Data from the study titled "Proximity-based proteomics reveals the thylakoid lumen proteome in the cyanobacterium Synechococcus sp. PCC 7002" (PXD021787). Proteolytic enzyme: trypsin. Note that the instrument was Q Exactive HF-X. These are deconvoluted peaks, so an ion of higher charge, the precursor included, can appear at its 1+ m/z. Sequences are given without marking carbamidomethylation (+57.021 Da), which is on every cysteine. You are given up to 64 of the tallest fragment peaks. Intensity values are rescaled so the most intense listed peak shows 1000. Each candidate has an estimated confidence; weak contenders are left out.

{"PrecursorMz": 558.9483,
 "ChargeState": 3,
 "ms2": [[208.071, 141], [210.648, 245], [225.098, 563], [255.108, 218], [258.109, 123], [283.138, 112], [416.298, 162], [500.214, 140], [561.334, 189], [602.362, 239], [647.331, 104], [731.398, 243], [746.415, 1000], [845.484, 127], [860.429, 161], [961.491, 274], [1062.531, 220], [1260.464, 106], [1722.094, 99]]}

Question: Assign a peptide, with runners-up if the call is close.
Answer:
  SHSSTITTEEADKIR, 99%

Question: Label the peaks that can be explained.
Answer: b2 = 225.098 | y3 = 416.298 | b5 = 500.214 | y5 = 602.362 | y6 = 731.398 | y8 = 961.491 | y9 = 1062.531

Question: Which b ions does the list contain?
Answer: b2 and b5.

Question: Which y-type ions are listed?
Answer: y3, y5, y6, y8 and y9.